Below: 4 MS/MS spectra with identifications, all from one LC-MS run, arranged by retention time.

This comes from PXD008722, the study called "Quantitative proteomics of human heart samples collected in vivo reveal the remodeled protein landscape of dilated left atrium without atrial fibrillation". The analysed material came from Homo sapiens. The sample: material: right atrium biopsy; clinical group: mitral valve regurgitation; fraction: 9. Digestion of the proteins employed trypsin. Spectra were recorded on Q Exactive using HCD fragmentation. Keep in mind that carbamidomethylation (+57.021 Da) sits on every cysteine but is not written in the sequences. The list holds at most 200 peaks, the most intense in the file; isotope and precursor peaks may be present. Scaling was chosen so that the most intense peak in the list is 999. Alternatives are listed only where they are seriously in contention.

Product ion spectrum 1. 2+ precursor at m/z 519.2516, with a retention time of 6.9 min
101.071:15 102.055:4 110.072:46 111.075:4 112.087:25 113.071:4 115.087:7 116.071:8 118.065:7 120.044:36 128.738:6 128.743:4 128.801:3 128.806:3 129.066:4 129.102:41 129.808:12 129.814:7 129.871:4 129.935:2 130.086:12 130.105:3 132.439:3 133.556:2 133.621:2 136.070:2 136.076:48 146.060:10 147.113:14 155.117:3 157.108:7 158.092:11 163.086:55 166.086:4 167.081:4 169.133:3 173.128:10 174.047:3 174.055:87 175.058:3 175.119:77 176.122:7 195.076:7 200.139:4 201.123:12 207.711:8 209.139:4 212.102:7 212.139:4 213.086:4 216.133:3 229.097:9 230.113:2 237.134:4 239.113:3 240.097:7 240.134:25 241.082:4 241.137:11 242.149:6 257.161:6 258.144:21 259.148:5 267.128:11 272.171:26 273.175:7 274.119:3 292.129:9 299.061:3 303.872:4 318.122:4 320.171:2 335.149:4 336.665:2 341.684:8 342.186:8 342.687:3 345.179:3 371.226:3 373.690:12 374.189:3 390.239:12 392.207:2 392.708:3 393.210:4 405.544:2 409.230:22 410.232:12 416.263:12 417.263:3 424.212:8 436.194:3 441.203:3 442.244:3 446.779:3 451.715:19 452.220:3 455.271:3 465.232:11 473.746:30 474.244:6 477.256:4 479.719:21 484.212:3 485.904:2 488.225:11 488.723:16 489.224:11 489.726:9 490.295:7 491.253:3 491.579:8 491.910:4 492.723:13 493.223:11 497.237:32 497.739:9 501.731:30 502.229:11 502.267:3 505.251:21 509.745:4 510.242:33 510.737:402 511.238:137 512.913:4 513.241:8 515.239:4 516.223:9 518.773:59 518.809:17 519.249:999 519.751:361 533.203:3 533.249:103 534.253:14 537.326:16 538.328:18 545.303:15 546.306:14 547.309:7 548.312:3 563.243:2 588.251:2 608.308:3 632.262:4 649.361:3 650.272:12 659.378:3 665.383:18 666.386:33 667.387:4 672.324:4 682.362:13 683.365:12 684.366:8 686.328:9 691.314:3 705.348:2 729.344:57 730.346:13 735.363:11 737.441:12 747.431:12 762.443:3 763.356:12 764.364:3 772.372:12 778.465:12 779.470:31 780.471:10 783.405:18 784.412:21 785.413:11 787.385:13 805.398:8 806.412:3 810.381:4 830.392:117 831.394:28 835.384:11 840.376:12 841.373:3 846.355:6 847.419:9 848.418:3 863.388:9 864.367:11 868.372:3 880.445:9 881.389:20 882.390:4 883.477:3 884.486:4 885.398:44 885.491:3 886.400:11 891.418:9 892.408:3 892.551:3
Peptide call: W(kyn)TGRPTCR
Estimated probability: 0.90
Mods: oxidation to kynurenine on W1
Matched intensity: 62%
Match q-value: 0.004
Identified fragments: y(1) = 175.119, y(2) = 335.149, y(3) = 436.194, y(4) = 533.249, y(4)++ = 267.128, y(5)++ = 345.179, y(6)++ = 373.690, y(7) = 847.419, y(7)++ = 424.212, b(2) = 292.129, b(4) = 505.251, b(7) = 863.388, y(1)-H2O = 157.108, y(1)-NH3 = 158.092, y(2)-NH3 = 318.122, y(4)-H2O = 515.239, y(4)-NH3 = 516.223, y(5)-NH3 = 672.324, y(5)-NH3++ = 336.665, y(6)-NH3 = 729.344, y(7)-NH3 = 830.392, b(2)-H2O = 274.119, b(4)-NH3 = 488.225, b(6)-NH3 = 686.328, b(7)-NH3 = 846.355, a(1) = 163.086, a(4) = 477.256, a(7) = 835.384, precursor-H2O++ = 510.242, precursor-NH3++ = 510.737, precursor++ = 519.249, immonium R-NH3 = 112.087, y(1) iso1 = 176.122, y(6)++ iso1 = 374.189, precursor-NH3++ iso1 = 511.238, precursor++ iso1 = 519.751, y(4) iso1 = 534.253, y(6)-NH3 iso1 = 730.346, y(7)-NH3 iso1 = 831.394, y(7) iso1 = 848.418

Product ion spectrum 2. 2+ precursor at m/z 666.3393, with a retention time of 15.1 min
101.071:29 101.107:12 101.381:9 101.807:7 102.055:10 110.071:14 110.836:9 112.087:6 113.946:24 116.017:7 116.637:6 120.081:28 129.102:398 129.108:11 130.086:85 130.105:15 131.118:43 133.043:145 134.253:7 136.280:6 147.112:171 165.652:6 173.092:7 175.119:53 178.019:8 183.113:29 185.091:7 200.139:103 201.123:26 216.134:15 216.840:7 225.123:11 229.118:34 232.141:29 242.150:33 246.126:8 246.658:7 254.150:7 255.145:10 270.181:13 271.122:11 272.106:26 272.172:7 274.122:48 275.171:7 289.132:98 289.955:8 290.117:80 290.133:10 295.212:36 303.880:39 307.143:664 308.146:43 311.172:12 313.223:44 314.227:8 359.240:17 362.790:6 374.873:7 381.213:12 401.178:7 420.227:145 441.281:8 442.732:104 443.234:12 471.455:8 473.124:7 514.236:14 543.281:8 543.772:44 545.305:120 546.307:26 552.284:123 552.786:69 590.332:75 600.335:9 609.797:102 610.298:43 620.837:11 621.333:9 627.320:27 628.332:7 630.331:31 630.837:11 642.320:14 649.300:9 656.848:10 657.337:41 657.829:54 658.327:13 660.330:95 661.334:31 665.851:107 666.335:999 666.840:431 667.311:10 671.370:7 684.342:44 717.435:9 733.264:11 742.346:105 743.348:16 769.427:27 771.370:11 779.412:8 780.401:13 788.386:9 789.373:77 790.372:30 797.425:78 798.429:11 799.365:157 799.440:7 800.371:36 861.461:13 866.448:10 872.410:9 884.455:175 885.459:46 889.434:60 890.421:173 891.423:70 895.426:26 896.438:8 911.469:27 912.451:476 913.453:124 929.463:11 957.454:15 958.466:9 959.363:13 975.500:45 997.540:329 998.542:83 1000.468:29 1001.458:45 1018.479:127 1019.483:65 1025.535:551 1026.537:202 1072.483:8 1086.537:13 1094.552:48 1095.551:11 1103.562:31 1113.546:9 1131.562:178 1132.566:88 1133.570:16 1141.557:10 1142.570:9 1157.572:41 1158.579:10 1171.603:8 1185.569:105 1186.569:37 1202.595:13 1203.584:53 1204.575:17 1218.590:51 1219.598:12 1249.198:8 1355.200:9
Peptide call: IDQNRDGIICK
Estimated probability: 0.99
Mods: only the fixed ones
Matched intensity: 70%
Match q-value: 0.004
Identified fragments: y(1) = 147.112, y(2) = 307.143, y(3) = 420.227, y(5) = 590.332, y(7) = 861.461, y(8) = 975.500, y(9) = 1103.562, y(9)++ = 552.284, y(10) = 1218.590, y(10)++ = 609.797, b(2) = 229.118, b(5) = 627.320, b(6) = 742.346, b(7) = 799.365, b(8) = 912.451, b(9) = 1025.535, b(10) = 1185.569, y(1)-H2O = 129.102, y(1)-NH3 = 130.086, y(2)-H2O = 289.132, y(2)-NH3 = 290.117, y(9)-NH3 = 1086.537, y(9)-H2O++ = 543.281, y(9)-NH3++ = 543.772, b(8)-NH3 = 895.426, a(2) = 201.123, a(7) = 771.370, a(8) = 884.455, a(9) = 997.540, a(10) = 1157.572, precursor-H2O++ = 657.337, precursor-NH3++ = 657.829, precursor++ = 666.335, int IC-CO = 246.126, int IC = 274.122, int DQNR = 514.236, immonium Q = 101.071, immonium K = 101.107, immonium R-NH3 = 112.087, immonium C(cam) = 133.043, y(1)-H2O iso1 = 130.105, y(2)-H2O iso1 = 290.133, y(2) iso1 = 308.146, y(9)++ iso1 = 552.786, y(10)++ iso1 = 610.298, precursor-NH3++ iso1 = 658.327, precursor++ iso1 = 666.840, b(6) iso1 = 743.348, b(7) iso1 = 800.371, a(8) iso1 = 885.459, b(8) iso1 = 913.453, a(9) iso1 = 998.542, b(9) iso1 = 1026.537, a(10) iso1 = 1158.579, b(10) iso1 = 1186.569, y(10) iso1 = 1219.598

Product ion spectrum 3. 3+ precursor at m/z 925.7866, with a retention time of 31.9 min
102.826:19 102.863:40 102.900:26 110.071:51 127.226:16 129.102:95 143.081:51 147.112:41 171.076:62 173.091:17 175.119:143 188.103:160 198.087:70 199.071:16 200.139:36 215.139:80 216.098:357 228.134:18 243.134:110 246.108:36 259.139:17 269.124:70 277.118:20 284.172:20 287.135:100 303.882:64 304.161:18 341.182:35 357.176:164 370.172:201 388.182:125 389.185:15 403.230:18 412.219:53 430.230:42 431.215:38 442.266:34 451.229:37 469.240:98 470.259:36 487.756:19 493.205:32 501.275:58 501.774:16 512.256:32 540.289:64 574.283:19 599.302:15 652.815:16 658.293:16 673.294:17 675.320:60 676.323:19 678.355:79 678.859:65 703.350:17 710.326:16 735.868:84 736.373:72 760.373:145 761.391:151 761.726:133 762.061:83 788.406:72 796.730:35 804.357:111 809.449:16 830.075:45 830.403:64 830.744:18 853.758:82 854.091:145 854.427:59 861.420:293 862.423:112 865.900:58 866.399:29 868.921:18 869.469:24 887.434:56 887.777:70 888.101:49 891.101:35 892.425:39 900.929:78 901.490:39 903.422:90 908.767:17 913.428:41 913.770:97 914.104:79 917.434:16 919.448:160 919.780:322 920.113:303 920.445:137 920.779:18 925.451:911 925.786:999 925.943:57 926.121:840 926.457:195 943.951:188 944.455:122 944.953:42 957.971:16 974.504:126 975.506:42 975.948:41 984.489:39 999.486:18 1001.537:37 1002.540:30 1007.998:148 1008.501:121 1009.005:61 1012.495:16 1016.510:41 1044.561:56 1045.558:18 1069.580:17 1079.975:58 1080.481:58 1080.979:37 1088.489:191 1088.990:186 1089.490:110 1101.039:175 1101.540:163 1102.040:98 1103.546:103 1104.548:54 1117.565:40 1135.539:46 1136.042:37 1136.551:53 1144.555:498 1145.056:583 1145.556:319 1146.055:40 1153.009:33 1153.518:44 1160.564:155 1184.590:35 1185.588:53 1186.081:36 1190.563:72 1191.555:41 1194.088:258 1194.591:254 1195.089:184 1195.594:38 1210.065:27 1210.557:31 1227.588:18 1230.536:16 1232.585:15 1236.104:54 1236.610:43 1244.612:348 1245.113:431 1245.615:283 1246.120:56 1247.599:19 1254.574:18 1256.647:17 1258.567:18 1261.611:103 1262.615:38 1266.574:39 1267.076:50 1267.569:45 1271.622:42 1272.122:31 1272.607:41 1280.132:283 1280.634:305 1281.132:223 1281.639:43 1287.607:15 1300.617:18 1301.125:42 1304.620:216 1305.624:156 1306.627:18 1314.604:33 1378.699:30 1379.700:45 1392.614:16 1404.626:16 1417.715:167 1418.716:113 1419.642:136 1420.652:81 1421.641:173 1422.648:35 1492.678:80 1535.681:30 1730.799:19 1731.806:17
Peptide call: NTATVSWKRPVDDGGSEITGYHVER via the M+1 peak
Estimated probability: 0.99
Mods: none
Matched intensity: 72%
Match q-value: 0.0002
Identified fragments: y(1) = 175.119, y(2) = 304.161, y(3) = 403.230, y(4) = 540.289, y(5) = 703.350, y(7) = 861.420, y(7)++ = 431.215, y(8) = 974.504, y(8)++ = 487.756, y(9) = 1103.546, y(11) = 1247.599, y(12) = 1304.620, y(12)++ = 652.815, y(13) = 1419.642, y(13)++ = 710.326, y(16) = 1730.799, y(16)++ = 865.900, y(17)++ = 943.951, y(19)++ = 1101.039, y(20)++ = 1144.555, y(21)++ = 1194.088, y(22)++ = 1244.612, y(22)+++ = 830.075, y(23)++ = 1280.132, y(23)+++ = 853.758, y(24)+++ = 887.434, b(2) = 216.098, b(3) = 287.135, b(4) = 388.182, b(6) = 574.283, b(9) = 1044.561, b(12)++ = 678.355, b(13)++ = 735.868, b(17)++ = 900.929, b(19)++ = 1007.998, b(23)++ = 1236.104, b(24)++ = 1300.617, y(12)-NH3 = 1287.607, y(23)-NH3++ = 1271.622, b(2)-H2O = 198.087, b(2)-NH3 = 199.071, b(3)-H2O = 269.124, b(4)-H2O = 370.172, b(5)-H2O = 469.240, b(19)-NH3++ = 999.486, b(23)-NH3++ = 1227.588, a(2) = 188.103, a(3) = 259.139, precursor-H2O+++ = 919.448, precursor-NH3+++ = 919.780, precursor+++ = 925.451, int TA = 173.091, int IT = 215.139, int EI = 243.134, immonium H = 110.071, b(4) iso1 = 389.185, b(12)++ iso1 = 678.859, b(13)++ iso1 = 736.373, y(22)+++ iso1 = 830.403, y(22)+++ iso2 = 830.744, y(23)+++ iso1 = 854.091, y(23)+++ iso2 = 854.427, y(7) iso1 = 862.423, y(16)++ iso1 = 866.399, precursor-NH3+++ iso1 = 920.113, precursor-NH3+++ iso2 = 920.445, precursor-NH3+++ iso3 = 920.779, precursor+++ iso1 = 925.786, precursor+++ iso2 = 926.121, precursor+++ iso3 = 926.457, y(17)++ iso1 = 944.455, y(17)++ iso2 = 944.953, y(8) iso1 = 975.506, b(19)++ iso1 = 1008.501, b(19)++ iso2 = 1009.005, b(9) iso1 = 1045.558, y(19)++ iso1 = 1101.540, y(19)++ iso2 = 1102.040, y(9) iso1 = 1104.548, y(20)++ iso1 = 1145.056, y(20)++ iso2 = 1145.556, y(20)++ iso3 = 1146.055, y(21)++ iso1 = 1194.591, y(21)++ iso2 = 1195.089, y(21)++ iso3 = 1195.594, b(23)++ iso1 = 1236.610, y(22)++ iso1 = 1245.113, y(22)++ iso2 = 1245.615, y(22)++ iso3 = 1246.120, y(23)-NH3++ iso1 = 1272.122, y(23)++ iso1 = 1280.634, y(23)++ iso2 = 1281.132, y(23)++ iso3 = 1281.639, b(24)++ iso1 = 1301.125, y(12) iso1 = 1305.624, y(12) iso2 = 1306.627, y(13) iso1 = 1420.652, y(16) iso1 = 1731.806

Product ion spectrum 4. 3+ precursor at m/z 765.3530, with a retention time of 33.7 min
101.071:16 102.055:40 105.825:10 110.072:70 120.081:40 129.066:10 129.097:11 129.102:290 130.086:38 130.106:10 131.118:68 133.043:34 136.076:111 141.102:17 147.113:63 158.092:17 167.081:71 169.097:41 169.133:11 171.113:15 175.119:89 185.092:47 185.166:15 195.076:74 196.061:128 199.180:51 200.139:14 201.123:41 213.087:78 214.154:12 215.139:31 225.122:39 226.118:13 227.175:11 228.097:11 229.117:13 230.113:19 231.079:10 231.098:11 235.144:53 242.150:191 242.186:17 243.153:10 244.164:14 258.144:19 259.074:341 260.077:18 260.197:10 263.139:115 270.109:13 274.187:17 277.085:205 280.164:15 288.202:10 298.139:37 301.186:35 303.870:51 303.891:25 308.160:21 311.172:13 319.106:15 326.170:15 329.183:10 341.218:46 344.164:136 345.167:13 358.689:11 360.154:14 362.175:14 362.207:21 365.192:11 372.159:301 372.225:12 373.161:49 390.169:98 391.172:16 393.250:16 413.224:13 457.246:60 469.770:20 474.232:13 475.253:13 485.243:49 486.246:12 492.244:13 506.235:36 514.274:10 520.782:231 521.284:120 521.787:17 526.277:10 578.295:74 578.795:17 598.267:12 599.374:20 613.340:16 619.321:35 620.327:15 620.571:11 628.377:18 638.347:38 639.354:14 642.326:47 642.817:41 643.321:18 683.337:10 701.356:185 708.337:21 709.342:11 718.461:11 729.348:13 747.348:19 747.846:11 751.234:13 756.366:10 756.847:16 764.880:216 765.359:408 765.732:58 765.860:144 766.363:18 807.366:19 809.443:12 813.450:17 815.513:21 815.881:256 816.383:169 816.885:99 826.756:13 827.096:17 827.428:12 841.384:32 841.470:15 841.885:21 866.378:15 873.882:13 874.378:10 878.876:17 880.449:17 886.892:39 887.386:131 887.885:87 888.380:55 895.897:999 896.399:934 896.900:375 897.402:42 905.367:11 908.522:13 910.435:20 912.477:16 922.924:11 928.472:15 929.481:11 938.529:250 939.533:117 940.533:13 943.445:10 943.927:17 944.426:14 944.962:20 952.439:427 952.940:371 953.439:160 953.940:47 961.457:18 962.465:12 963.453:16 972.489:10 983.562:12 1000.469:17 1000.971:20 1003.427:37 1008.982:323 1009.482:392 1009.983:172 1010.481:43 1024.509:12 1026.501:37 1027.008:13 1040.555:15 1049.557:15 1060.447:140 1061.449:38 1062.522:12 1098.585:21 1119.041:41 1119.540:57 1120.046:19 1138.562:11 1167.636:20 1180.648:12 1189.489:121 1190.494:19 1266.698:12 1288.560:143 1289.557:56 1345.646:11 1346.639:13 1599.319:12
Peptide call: EM(ox)LICTNMEDLREQTHTR via the M+1 peak
Estimated probability: 0.99
Mods: oxidation on M2
Matched intensity: 59%
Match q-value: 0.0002
Identified fragments: y(1) = 175.119, y(3) = 413.224, y(4) = 514.274, y(5) = 642.326, y(8) = 1040.555, y(8)++ = 520.782, y(9)++ = 578.295, y(10)++ = 642.817, y(11)++ = 708.337, y(13)++ = 815.881, y(14)++ = 895.897, y(15)++ = 952.439, y(16)++ = 1008.982, b(2) = 277.085, b(3) = 390.169, y(1)-NH3 = 158.092, y(9)-NH3 = 1138.562, y(12)-NH3++ = 756.847, y(13)-NH3++ = 807.366, y(14)-H2O++ = 886.892, y(14)-NH3++ = 887.386, y(15)-NH3++ = 943.927, y(16)-NH3++ = 1000.469, b(2)-CH4SO = 213.087, b(2)-H2O = 259.074, b(3)-CH4SO = 326.170, b(3)-H2O = 372.159, b(4)-H2O = 485.243, b(10)-CH4SO = 1189.489, a(1) = 102.055, a(3) = 362.175, int LI-CO = 199.180, int DL-CO = 201.123, int LI = 227.175, int DL = 229.117, int QT = 230.113, immonium Q = 101.071, immonium H = 110.072, immonium C(cam) = 133.043, b(2)-H2O iso1 = 260.077, b(3)-H2O iso1 = 373.161, b(3) iso1 = 391.172, b(4)-H2O iso1 = 486.246, y(8)++ iso1 = 521.284, y(8)++ iso2 = 521.787, y(9)++ iso1 = 578.795, y(10)++ iso1 = 643.321, y(13)++ iso1 = 816.383, y(13)++ iso2 = 816.885, y(14)-NH3++ iso1 = 887.885, y(14)-NH3++ iso2 = 888.380, y(14)++ iso1 = 896.399, y(14)++ iso2 = 896.900, y(14)++ iso3 = 897.402, y(15)-NH3++ iso1 = 944.426, y(15)++ iso1 = 952.940, y(15)++ iso2 = 953.439, y(15)++ iso3 = 953.940, y(16)-NH3++ iso1 = 1000.971, y(16)++ iso1 = 1009.482, y(16)++ iso2 = 1009.983, y(16)++ iso3 = 1010.481, b(10)-CH4SO iso1 = 1190.494